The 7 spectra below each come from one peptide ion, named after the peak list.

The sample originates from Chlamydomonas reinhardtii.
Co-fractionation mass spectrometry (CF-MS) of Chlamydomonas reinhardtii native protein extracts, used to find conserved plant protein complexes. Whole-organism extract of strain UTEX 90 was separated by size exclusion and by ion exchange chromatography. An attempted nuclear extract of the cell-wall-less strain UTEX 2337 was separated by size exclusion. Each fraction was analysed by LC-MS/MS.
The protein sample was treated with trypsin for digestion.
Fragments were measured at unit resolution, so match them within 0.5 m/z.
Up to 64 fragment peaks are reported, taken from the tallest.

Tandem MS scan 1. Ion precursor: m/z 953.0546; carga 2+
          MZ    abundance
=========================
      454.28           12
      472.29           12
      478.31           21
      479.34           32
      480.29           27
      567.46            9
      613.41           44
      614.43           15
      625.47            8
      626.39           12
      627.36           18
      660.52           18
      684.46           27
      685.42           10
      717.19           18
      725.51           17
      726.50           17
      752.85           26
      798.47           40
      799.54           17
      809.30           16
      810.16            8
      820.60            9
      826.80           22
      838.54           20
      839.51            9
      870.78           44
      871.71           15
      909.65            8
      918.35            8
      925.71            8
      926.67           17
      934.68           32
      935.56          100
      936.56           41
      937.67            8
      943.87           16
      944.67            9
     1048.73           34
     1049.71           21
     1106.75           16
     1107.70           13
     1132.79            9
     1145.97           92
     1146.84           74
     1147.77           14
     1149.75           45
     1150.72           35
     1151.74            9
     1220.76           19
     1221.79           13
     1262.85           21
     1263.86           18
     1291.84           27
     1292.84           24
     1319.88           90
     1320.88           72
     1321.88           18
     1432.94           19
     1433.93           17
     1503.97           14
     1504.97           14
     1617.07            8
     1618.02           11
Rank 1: SSIIAIGLTIHNAPVELR picked at isotope +1 [confident]
Formula: C85H146N24O25
Share of listed intensity explained: 62%
Bonds covered: 11 of 17
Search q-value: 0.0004
Observed mass: 1904.095 Da (M+1 peak)
Marked peaks:
613.41,y5
684.46,y6
798.47,y7
935.56,y8
1048.73,y9
1149.75,y10
1262.85,y11
1319.88,y12
660.52,y12 2+
1432.94,y13
717.19,y13 2+
1503.97,y14
1617.07,y15
472.29,b5
1106.75,b11
1220.76,b12
1291.84,b13
454.28,b5-H2O
567.46,b6-H2O
625.47,b7-NH3
838.54,b9-H2O
809.30,y15 2+ or b16 2+
943.87,parent-H2O 2+
614.43,y5 iso1
685.42,y6 iso1
799.54,y7 iso1
839.51,b9-H2O iso1
936.56,y8 iso1
1049.71,y9 iso1
1107.70,b11 iso1
1150.72,y10 iso1
1221.79,b12 iso1
1263.86,y11 iso1
1292.84,b13 iso1
1320.88,y12 iso1
1433.93,y13 iso1
1504.97,y14 iso1

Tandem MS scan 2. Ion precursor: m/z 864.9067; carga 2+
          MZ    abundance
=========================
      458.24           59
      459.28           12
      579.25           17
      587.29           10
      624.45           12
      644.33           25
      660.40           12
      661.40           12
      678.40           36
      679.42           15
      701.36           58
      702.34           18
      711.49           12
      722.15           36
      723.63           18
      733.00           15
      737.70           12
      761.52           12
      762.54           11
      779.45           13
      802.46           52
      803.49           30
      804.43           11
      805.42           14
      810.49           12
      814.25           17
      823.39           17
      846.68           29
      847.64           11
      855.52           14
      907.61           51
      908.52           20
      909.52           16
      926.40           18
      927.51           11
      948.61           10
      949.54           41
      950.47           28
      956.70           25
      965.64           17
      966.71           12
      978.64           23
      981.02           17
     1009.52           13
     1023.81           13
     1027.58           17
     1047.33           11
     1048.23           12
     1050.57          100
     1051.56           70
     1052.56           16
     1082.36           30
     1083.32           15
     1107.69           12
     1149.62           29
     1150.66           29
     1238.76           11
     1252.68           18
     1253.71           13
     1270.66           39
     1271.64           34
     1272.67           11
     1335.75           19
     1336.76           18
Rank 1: YTQWVTFTGGEPDAR picked at isotope +1 [confident]
Formula: C78H110N20O25
Share of listed intensity explained: 57%
Bonds covered: 9 of 14
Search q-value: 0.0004
Observed mass: 1727.799 Da (M+1 peak)
Marked peaks:
458.24,y4
587.29,y5
644.33,y6
701.36,y7
802.46,y8
949.54,y9
1050.57,y10
1149.62,y11
1335.75,y12
579.25,b4
678.40,b5
779.45,b6
1027.58,b8
1270.66,b11
660.40,b5-H2O
761.52,b6-H2O
1009.52,b8-H2O
1252.68,b11-H2O
855.52,parent-H2O 2+
459.28,y4 iso1
679.42,b5 iso1
702.34,y7 iso1
803.49,y8 iso1
950.47,y9 iso1
1051.56,y10 iso1
1253.71,b11-H2O iso1
1271.64,b11 iso1
1336.76,y12 iso1

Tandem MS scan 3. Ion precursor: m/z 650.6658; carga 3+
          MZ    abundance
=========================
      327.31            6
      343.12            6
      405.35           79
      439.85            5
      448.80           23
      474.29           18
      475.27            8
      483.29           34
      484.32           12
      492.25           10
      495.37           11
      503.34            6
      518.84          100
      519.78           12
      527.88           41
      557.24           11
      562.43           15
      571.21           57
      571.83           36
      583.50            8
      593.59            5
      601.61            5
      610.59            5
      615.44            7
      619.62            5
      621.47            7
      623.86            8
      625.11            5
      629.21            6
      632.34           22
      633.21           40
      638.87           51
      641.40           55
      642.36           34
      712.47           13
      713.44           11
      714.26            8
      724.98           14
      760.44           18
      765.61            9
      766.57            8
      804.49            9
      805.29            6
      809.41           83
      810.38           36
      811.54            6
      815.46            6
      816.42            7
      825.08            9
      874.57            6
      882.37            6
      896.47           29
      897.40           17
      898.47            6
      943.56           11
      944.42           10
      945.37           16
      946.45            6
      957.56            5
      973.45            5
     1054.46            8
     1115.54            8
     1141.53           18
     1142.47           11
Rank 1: SPVEAPEATTASPPSNAPVK [fairly confident]
Formula: C84H136N22O31
Share of listed intensity explained: 55%
Bonds covered: 7 of 19
Observed mass: 1948.976 Da
Marked peaks:
343.12,y3
615.44,y6
712.47,y7
809.41,y8
405.35,y8 2+
896.47,y9
448.80,y9 2+
882.37,b9
492.25,b10 2+
1054.46,b11
527.88,b11 2+
1141.53,b12
571.21,b12 2+
804.49,b17 2+
724.98,y15-H2O 2+
825.08,y17-H2O 2+
874.57,y18-H2O 2+
483.29,b10-H2O 2+
518.84,b11-H2O 2+
562.43,b12-H2O 2+
810.38,y8 iso1
897.40,y9 iso1
1142.47,b12 iso1

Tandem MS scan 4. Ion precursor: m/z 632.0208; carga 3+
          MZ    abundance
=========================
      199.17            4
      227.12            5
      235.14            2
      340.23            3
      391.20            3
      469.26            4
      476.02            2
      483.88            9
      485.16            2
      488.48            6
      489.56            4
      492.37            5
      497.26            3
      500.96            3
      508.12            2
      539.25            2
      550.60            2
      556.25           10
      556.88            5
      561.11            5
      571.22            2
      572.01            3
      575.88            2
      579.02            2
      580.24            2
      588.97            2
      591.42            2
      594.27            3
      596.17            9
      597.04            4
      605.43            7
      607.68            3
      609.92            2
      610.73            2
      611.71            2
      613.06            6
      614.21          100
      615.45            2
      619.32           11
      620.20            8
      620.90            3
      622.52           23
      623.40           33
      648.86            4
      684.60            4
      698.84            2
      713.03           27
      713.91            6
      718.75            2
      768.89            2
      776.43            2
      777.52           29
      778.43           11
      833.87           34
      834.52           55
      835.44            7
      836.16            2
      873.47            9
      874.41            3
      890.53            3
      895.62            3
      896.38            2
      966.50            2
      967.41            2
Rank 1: LLLEGADTAAVDKVPQPR picked at isotope +1 [confident]
Formula: C83H141N23O27
Share of listed intensity explained: 26%
Bonds covered: 7 of 17
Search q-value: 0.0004
Observed mass: 1893.041 Da (M+1 peak)
Marked peaks:
497.26,y4
596.17,y5
648.86,y12 2+
713.03,y14 2+
777.52,y15 2+
833.87,y16 2+
556.25,y16 3+
890.53,y17 2+
227.12,b2
340.23,b3
469.26,b4
199.17,a2
597.04,y5 iso1

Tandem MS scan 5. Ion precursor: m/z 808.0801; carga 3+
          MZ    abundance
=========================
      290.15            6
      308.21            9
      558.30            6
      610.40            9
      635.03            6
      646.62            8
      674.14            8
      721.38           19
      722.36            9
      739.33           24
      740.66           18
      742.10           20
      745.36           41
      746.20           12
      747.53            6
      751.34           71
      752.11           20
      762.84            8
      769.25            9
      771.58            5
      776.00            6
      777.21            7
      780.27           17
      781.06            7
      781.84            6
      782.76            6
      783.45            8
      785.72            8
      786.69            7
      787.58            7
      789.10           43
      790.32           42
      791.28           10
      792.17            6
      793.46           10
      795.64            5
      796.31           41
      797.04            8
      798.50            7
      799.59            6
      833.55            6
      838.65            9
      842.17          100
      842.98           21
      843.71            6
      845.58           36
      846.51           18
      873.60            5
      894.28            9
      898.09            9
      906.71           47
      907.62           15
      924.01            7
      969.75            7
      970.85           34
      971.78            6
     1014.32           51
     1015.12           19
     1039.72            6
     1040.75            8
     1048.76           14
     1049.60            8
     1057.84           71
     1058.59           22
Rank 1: GLHSSKEPAANRVNDVSTPGSAAR picked at isotope +1 [confident]
Formula: C99H165N35O36
Share of listed intensity explained: 54%
Bonds covered: 10 of 23
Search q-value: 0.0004
Observed mass: 2421.218 Da (M+1 peak)
Marked peaks:
558.30,y6
845.58,y9
793.46,y16 2+
842.17,y17 2+
906.71,y18 2+
970.85,y19 2+
1014.32,y20 2+
1057.84,y21 2+
751.34,y22 3+
308.21,b3
610.40,b6
739.33,b7
838.65,b16 2+
1048.76,y21-H2O 2+
290.15,b3-H2O
721.38,b7-H2O
780.27,b15-H2O 2+ or b15-NH3 2+
789.10,b15 2+ or y23 3+
846.51,y9 iso1

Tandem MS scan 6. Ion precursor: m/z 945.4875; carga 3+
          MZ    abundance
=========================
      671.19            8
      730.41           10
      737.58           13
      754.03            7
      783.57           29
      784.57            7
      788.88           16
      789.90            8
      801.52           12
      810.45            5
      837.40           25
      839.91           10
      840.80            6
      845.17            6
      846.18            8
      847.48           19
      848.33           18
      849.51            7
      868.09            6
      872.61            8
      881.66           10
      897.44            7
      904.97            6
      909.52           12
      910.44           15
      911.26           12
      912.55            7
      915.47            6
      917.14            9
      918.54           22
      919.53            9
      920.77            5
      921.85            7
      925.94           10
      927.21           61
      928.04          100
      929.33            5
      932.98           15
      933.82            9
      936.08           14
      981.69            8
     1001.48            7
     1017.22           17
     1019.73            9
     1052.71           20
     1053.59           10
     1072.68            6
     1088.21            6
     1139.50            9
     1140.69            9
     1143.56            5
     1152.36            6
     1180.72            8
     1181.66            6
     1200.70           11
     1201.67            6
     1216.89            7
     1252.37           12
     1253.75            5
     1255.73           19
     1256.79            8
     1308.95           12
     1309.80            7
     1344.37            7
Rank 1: GRPITPEQAAEANAAAAAAAEAAAQEALAK picked at isotope +1 [fairly confident]
Formula: C119H197N37O43
Share of listed intensity explained: 22%
Bonds covered: 13 of 29
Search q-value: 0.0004
Observed mass: 2833.441 Da (M+1 peak)
Marked peaks:
730.41,y7
801.52,y8
1001.48,y10
1072.68,y11
1143.56,y12
810.45,b17 2+
846.18,b18 2+
881.66,b19 2+
917.14,b20 2+
981.69,b21 2+
1017.22,b22 2+
1052.71,b23 2+
1088.21,b24 2+
1152.36,b25 2+
1216.89,b26 2+
1252.37,b27 2+
1308.95,b28 2+
1344.37,b29 2+
872.61,y9 or b19-H2O 2+

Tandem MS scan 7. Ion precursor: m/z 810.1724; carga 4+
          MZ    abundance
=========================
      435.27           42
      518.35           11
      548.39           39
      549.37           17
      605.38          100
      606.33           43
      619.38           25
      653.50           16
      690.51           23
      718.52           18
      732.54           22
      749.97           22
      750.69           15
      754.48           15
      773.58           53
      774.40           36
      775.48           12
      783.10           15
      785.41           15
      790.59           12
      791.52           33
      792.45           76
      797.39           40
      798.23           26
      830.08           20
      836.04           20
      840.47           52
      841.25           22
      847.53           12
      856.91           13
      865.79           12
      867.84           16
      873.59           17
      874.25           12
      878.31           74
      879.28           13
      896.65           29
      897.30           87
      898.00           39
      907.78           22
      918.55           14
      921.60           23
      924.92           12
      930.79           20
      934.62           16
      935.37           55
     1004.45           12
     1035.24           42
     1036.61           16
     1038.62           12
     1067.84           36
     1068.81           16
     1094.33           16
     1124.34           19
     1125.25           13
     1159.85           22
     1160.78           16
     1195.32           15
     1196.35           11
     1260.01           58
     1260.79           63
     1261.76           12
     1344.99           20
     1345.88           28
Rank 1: GWDVDIVC[+57.0215]PVPDGSRPAAIQIAAELGLPYR picked at isotope +2 [fairly confident]
Formula: C145H227N39O43S
Share of listed intensity explained: 31%
Bonds covered: 10 of 29
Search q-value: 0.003
Observed mass: 3236.660 Da (M+2 peak)
Marked peaks:
435.27,y3
548.39,y4
605.38,y5
718.52,y6
847.53,y7
918.55,y8
792.45,y15 2+
785.41,b7
1067.84,b20 2+
1124.34,b21 2+
1159.85,b22 2+
1195.32,b23 2+
1260.01,b24 2+
1344.99,b26 2+
549.37,y4 iso1
606.33,y5 iso1